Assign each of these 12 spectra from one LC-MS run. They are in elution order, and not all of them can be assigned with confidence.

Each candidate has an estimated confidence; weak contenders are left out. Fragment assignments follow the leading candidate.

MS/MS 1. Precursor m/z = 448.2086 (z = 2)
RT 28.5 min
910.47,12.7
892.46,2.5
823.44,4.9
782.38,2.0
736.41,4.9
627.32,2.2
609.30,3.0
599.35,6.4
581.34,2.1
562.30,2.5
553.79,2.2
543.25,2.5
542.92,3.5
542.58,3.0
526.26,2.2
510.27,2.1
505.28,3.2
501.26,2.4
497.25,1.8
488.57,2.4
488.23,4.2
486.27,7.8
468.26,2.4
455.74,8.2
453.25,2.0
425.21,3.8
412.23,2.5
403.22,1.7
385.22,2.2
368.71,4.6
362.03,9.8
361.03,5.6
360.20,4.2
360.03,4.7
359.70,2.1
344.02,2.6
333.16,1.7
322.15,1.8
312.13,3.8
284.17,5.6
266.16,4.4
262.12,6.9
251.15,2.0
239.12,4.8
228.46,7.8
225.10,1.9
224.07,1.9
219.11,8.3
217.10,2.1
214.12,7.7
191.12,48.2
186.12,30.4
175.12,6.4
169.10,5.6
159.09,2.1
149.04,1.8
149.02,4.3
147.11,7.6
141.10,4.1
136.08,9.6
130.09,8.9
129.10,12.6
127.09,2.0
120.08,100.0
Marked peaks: 136.08 -> immonium Y, 175.12 -> y1, 425.21 -> y3, 526.26 -> y4, 609.30 -> y5-H2O, 627.32 -> y5
Top candidate: MHTTSYR (confidence 90%)
Error: +1.0 ppm; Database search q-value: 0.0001
Further peaks fit a co-eluting peptide: AFNVSSHLTTHK, charge 3, m/z 447.90; its peaks: 147.11 -> y1, 219.11 -> b2, 284.17 -> y2, 333.16 -> b3, 385.22 -> y3, 486.27 -> y4, 599.35 -> y5, 736.41 -> y6, 823.44 -> y7, 910.47 -> y8

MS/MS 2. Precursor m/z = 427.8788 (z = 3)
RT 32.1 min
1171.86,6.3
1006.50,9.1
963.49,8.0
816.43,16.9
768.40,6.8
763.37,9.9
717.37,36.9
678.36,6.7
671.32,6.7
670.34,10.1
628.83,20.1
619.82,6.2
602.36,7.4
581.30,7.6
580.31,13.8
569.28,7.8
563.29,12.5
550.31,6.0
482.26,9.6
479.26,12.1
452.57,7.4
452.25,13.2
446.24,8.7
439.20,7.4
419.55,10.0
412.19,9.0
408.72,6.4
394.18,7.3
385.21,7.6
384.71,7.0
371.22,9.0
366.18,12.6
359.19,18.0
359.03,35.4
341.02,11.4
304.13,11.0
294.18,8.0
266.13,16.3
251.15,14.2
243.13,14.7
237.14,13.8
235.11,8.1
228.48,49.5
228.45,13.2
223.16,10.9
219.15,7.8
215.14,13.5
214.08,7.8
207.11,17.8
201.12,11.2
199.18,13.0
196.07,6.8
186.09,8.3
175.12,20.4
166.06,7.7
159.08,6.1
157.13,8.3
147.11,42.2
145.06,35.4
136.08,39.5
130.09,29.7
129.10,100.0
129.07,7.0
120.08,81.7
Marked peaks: 120.08 -> immonium F, 129.10 -> y1-H2O, 130.09 -> y1-NH3, 145.06 -> b2, 147.11 -> y1, 214.08 -> b3-H2O, 294.18 -> y2, 359.19 -> y6++, 408.72 -> y7++, 452.25 -> y4, 482.26 -> y8++, 563.29 -> y5-NH3, 569.28 -> y10++, 580.31 -> y5, 717.37 -> y6, 816.43 -> y7, 963.49 -> y8
Top candidate: SGSSFVHQASFK (confidence 99%)
Error: -0.3 ppm; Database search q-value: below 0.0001

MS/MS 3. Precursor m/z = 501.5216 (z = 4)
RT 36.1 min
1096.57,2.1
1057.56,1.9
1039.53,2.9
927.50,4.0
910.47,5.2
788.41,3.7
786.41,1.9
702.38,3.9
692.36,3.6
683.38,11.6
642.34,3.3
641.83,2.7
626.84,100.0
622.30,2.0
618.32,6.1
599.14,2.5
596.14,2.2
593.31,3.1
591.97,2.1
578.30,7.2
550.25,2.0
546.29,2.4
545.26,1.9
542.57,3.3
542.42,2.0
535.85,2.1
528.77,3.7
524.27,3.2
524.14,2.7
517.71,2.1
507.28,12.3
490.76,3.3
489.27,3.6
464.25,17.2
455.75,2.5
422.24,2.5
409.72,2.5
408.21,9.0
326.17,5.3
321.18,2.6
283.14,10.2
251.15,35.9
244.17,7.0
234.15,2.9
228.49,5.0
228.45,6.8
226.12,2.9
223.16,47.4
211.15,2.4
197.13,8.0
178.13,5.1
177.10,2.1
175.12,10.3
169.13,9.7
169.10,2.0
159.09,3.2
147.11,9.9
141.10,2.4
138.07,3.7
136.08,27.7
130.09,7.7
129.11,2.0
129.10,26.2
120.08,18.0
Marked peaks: 129.10 -> y1-H2O, 130.09 -> y1-NH3, 147.11 -> y1, 226.12 -> b2-NH3, 234.15 -> y2, 321.18 -> y3, 408.21 -> y4, 409.72 -> y8-H2O++, 489.27 -> y5-H2O, 507.28 -> y5, 641.83 -> b11++, 642.34 -> b11++ iso1, 692.36 -> b12++
Top candidate: NKKPLIQEESDTIVSSSK (confidence 90%)
Error: -0.5 ppm; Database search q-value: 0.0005

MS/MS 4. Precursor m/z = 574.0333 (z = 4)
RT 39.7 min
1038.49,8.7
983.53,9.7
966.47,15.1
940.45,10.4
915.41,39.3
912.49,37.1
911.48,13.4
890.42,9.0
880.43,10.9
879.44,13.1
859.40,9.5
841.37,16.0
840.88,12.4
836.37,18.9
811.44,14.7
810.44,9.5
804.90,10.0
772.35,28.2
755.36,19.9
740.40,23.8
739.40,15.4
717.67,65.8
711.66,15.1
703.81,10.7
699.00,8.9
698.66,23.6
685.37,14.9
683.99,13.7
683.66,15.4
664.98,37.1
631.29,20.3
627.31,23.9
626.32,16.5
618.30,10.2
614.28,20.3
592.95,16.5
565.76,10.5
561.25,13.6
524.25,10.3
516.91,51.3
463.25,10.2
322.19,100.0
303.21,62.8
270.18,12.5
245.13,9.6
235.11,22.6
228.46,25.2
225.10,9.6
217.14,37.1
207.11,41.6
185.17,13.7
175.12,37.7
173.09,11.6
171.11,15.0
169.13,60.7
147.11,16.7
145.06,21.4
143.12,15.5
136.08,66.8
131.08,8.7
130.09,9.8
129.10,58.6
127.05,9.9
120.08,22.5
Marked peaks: 120.08 -> immonium F, 136.08 -> immonium Y, 175.12 -> y1, 217.14 -> a2, 245.13 -> b2, 270.18 -> internal-AVV, 683.66 -> y18+++, 685.37 -> y5, 703.81 -> y12++, 772.35 -> y13++, 840.88 -> y14++, 879.44 -> y7, 890.42 -> y15++, 966.47 -> y8
Top candidate: LMAVVVHHGDMHSGHFVTYR (confidence 90%)
Error: -0.2 ppm; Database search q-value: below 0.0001
Further peaks fit a co-eluting peptide: YATALYSAASK, charge 2, m/z 573.30; its peaks: 147.11 -> y1, 235.11 -> b2, 463.25 -> y5, 626.32 -> y6, 739.40 -> y7, 810.44 -> y8, 911.48 -> y9

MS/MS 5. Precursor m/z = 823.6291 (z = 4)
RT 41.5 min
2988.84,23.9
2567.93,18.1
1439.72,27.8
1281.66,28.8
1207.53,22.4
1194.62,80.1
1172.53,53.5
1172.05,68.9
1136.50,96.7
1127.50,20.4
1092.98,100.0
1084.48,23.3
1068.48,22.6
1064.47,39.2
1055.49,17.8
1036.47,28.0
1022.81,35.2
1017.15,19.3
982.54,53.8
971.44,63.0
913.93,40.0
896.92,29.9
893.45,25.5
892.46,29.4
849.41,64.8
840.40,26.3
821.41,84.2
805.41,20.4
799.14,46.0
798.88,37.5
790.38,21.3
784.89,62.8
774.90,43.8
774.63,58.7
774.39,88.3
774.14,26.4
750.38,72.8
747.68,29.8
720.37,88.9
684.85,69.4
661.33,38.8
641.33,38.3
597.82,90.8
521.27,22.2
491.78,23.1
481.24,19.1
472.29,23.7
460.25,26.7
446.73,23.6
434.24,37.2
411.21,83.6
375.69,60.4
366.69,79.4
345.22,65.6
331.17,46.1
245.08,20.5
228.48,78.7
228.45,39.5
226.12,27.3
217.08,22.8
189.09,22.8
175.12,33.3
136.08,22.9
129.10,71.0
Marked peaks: 175.12 -> y1, 217.08 -> internal-ED-CO, 226.12 -> b3, 245.08 -> internal-ED, 345.22 -> y3, 434.24 -> internal-PPPAA, 460.25 -> y4, 491.78 -> y9++, 521.27 -> internal-PPPAAS, 597.82 -> y11++, 641.33 -> y12++, 684.85 -> y13++, 720.37 -> b9, 784.89 -> y15++, 840.40 -> y16-H2O++, 849.41 -> y16++, 913.93 -> y17++, 971.44 -> y18++, 982.54 -> y9, 1022.81 -> y32+++, 1064.47 -> y20++, 1084.48 -> y21-NH3++, 1092.98 -> y21++, 1127.50 -> y22-H2O++, 1136.50 -> y22++, 1194.62 -> y11, 1207.53 -> y24++, 1281.66 -> y12, 1439.72 -> y14
Top candidate: GAPPPAASASAAASGGEDEEEASSPDSGHLKDGIR (confidence 99%)
Error: -1.5 ppm; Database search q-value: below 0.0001

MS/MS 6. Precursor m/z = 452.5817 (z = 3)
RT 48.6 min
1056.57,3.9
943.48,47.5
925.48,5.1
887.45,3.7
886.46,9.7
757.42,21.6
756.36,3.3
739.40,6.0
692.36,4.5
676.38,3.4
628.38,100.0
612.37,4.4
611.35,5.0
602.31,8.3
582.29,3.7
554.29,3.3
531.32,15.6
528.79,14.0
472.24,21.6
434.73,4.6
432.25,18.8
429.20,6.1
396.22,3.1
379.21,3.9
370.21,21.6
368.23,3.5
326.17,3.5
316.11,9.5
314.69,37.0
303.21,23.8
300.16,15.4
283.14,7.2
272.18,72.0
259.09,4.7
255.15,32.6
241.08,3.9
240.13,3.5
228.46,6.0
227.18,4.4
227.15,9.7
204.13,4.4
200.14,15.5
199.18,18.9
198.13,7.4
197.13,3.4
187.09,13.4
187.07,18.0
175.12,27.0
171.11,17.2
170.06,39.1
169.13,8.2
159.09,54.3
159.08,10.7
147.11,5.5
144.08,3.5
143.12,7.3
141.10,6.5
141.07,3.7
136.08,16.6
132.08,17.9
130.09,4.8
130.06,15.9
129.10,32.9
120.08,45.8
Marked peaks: 143.12 -> internal-LG-CO, 159.08 -> internal-GE-CO, 159.09 -> immonium W, 169.13 -> internal-PV-CO, 171.11 -> internal-LG, 175.12 -> y1, 187.07 -> internal-GE, 197.13 -> internal-PV, 241.08 -> internal-EE-H2O, 259.09 -> internal-EE, 272.18 -> a2, 300.16 -> internal-LGE, 303.21 -> y2, 314.69 -> y5++, 316.11 -> internal-GEE, 326.17 -> internal-EPV, 370.21 -> y6-H2O++, 379.21 -> y6++, 429.20 -> internal-LGEE, 432.25 -> y3, 434.73 -> y7-H2O++, 472.24 -> y8++, 528.79 -> y9++, 531.32 -> y4, 611.35 -> y5-NH3, 628.38 -> y5, 739.40 -> y6-H2O, 757.42 -> y6, 886.46 -> y7, 925.48 -> y8-H2O, 943.48 -> y8, 1056.57 -> y9
Top candidate: WILGEEPVEKR (confidence 99%)
Error: -0.9 ppm; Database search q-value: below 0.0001

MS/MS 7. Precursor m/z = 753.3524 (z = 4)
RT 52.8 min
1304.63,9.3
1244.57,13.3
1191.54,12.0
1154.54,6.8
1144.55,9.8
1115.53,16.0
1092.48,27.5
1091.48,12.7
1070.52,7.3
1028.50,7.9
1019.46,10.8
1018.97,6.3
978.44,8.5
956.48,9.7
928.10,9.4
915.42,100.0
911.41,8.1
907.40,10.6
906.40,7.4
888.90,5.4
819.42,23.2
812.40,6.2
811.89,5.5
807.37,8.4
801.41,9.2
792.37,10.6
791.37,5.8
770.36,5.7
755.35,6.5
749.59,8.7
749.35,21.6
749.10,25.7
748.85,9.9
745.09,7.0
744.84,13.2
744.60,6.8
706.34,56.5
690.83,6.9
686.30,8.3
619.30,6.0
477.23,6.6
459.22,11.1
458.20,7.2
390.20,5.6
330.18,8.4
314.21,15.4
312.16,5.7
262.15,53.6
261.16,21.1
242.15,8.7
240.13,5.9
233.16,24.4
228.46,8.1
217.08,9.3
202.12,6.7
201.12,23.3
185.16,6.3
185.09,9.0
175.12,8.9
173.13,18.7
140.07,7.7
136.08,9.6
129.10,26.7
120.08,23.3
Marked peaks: 120.08 -> immonium F, 136.08 -> immonium Y, 175.12 -> y1, 202.12 -> a2, 262.15 -> y2, 314.21 -> internal-ISI, 619.30 -> y5, 686.30 -> b6-NH3, 690.83 -> y11++, 706.34 -> y6, 748.85 -> precursor-H2O++++, 749.10 -> precursor-NH3++++, 749.35 -> precursor-NH3++++ iso1, 755.35 -> y12++, 801.41 -> y7-H2O, 811.89 -> y13++, 812.40 -> y13++ iso1, 819.42 -> y7, 956.48 -> y8, 1019.46 -> b17-NH3++, 1070.52 -> y9, 1154.54 -> y19++, 1244.57 -> b21-NH3++
Top candidate: QTSEEKPKDSEELEYFNHISIEDSR (confidence 90%)
Error: -1.1 ppm; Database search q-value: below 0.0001

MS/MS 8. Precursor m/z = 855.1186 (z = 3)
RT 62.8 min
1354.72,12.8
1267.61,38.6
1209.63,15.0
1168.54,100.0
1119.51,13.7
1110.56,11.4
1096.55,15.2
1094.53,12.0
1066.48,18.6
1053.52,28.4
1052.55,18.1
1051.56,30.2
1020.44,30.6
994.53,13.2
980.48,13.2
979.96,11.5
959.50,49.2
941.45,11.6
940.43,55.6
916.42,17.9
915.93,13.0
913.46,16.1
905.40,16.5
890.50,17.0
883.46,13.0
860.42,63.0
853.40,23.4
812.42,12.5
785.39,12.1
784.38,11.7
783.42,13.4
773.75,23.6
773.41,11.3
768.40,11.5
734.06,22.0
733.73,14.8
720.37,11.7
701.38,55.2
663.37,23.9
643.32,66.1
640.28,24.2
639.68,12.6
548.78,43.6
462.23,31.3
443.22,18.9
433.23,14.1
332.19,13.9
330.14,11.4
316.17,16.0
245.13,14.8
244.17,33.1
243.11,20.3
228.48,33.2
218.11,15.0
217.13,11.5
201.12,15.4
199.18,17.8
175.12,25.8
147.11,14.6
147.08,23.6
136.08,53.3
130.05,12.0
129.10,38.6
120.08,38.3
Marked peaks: 120.08 -> immonium F, 130.05 -> y1-NH3, 136.08 -> immonium Y, 147.08 -> y1, 218.11 -> y2, 316.17 -> internal-PFA, 462.23 -> y4, 548.78 -> b9++, 783.42 -> b13++, 784.38 -> y7, 860.42 -> b7, 890.50 -> b15++, 959.50 -> b8, 980.48 -> y9-H2O, 994.53 -> b17++, 1051.56 -> b18++, 1096.55 -> b9, 1209.63 -> b10, 1354.72 -> y12
Top candidate: TYRPLNDVHIKDITIHANPFAQ (confidence 90%)
Error: -0.1 ppm; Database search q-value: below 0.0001

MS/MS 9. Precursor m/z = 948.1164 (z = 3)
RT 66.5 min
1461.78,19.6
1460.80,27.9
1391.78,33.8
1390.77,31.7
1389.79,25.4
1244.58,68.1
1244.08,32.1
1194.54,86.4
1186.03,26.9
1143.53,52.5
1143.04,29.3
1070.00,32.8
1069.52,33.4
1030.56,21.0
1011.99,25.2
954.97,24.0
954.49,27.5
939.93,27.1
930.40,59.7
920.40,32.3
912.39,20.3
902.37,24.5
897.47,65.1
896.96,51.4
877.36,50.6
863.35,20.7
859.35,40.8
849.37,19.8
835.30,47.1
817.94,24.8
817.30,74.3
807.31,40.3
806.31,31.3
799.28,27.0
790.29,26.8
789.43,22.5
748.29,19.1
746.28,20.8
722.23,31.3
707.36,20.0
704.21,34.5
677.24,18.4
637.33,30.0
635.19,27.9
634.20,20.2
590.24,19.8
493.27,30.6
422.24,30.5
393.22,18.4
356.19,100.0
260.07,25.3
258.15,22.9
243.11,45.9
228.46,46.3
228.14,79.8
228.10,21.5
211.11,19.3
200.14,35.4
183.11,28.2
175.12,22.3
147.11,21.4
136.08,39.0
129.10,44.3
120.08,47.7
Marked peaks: 120.08 -> immonium F, 129.10 -> y1-H2O, 147.11 -> y1, 200.14 -> a2, 211.11 -> b2-NH3, 228.14 -> b2, 258.15 -> y2-NH3, 356.19 -> b3, 422.24 -> y3, 637.33 -> y5, 817.94 -> y14++, 896.96 -> y16++, 897.47 -> y16++ iso1, 954.49 -> y17++, 1011.99 -> y18++, 1069.52 -> y19++, 1143.04 -> y20++, 1186.03 -> y21-NH3++, 1194.54 -> y21++, 1244.08 -> y22++, 1244.58 -> y22++ iso1, 1460.80 -> y12
Top candidate: LNQVCFDDDGTSSPQDRLTLSQFQK (confidence 99%)
Error: +1.2 ppm; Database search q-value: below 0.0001

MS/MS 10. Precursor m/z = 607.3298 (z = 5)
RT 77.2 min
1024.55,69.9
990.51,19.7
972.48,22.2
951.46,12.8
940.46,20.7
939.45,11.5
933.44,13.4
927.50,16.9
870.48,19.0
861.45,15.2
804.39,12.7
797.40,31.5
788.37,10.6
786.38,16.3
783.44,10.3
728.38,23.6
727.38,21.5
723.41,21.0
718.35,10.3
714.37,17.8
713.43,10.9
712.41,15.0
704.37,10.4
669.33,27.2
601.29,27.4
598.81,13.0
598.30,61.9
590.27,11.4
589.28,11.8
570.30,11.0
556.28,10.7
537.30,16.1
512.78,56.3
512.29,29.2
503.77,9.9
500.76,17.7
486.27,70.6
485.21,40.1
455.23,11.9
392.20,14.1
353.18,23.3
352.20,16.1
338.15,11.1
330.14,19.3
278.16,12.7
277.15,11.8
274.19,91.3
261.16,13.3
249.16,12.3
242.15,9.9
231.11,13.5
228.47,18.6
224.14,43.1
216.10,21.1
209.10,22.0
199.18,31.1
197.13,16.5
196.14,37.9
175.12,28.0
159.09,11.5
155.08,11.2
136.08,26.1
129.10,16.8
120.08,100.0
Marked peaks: 120.08 -> immonium F, 175.12 -> y1, 199.18 -> a2, 1024.55 -> b9
Top candidate: IIFFLVCSTLTHVAFSGIFNKRDFTR (confidence 60%); alternatively something unlisted (confidence 40%)
Further peaks fit a co-eluting peptide: ELEREFFFSVYINK, charge 3, m/z 607.65; its peaks: 261.16 -> y2, 537.30 -> y4, 723.41 -> y6, 804.39 -> b6, 951.46 -> b7

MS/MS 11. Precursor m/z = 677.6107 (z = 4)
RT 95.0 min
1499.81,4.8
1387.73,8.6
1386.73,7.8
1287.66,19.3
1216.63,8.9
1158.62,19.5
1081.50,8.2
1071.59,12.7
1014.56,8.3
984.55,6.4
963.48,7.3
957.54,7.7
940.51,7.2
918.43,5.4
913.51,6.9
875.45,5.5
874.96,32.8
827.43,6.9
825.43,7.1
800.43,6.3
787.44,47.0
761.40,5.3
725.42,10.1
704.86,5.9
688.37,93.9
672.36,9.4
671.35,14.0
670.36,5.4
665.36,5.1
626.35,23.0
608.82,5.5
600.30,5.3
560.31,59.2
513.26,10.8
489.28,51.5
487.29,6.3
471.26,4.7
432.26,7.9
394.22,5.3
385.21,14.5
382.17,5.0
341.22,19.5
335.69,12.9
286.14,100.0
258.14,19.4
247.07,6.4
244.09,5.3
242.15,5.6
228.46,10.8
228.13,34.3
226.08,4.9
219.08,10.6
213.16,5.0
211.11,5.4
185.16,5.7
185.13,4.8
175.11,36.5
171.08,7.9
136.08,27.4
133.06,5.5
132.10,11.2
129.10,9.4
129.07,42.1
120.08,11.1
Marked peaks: 129.10 -> y1-H2O, 136.08 -> immonium Y, 219.08 -> a2, 247.07 -> b2, 487.29 -> y4, 608.82 -> y11++, 626.35 -> y17+++, 665.36 -> y12++, 800.43 -> y7, 913.51 -> y8, 918.43 -> b8, 984.55 -> y9, 1081.50 -> b9, 1216.63 -> y11
Top candidate: DMVKPPYSYIALITMAIQNAPDKK (confidence 90%)
Error: +0.4 ppm; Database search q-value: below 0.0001

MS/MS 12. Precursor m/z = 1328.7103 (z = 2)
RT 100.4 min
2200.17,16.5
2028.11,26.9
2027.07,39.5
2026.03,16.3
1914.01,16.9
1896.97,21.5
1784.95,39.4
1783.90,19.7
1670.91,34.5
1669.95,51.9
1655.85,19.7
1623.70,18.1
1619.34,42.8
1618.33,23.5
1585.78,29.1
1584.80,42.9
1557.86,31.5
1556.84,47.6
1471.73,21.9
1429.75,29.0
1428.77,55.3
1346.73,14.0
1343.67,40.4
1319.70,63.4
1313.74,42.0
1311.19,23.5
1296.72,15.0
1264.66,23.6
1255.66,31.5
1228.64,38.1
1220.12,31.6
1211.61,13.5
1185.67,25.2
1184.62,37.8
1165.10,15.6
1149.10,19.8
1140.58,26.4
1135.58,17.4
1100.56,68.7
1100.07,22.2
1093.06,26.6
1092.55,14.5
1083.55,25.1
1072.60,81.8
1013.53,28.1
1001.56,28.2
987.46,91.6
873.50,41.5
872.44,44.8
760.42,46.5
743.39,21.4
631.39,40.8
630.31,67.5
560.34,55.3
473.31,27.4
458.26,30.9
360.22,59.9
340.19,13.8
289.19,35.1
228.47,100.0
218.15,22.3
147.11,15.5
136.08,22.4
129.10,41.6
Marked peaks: 129.10 -> y1-H2O, 147.11 -> y1, 218.15 -> y2, 289.19 -> y3, 360.22 -> y4, 458.26 -> b4, 473.31 -> y5, 560.34 -> y6, 630.31 -> b6, 743.39 -> b7, 760.42 -> y8, 872.44 -> b8, 873.50 -> y9, 987.46 -> b9, 1001.56 -> y10, 1013.53 -> b18++, 1072.60 -> y11, 1083.55 -> b20-H2O++, 1092.55 -> b20++, 1093.06 -> b20++ iso1, 1100.07 -> y21++, 1100.56 -> b10, 1140.58 -> b21-NH3++, 1149.10 -> b21++, 1184.62 -> b22++, 1185.67 -> y12, 1211.61 -> b11-NH3, 1220.12 -> b23++, 1228.64 -> b11, 1255.66 -> b24++, 1264.66 -> y24++, 1296.72 -> y13-NH3, 1313.74 -> y13, 1319.70 -> precursor-H2O++, 1343.67 -> b12, 1428.77 -> y14, 1471.73 -> b13, 1584.80 -> b14, 1655.85 -> b15, 1669.95 -> y16, 1783.90 -> b16, 1784.95 -> y17, 1896.97 -> b17, 1914.01 -> y18, 2026.03 -> b18
Top candidate: KSLEGDLEDLKDQIAQLEASLAAAK (confidence 99%)
Error: +3.5 ppm; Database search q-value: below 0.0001

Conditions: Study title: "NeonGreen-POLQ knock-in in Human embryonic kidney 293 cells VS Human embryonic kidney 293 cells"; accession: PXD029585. Origin (species): Homo sapiens. Recorded for this sample: strain: HEK-293T; material: nuclear extract; extract: mNeonGreen-Trap immunoprecipitation. Protease used: trypsin. Instrument: Orbitrap Exploris 480 (fragmentation by HCD).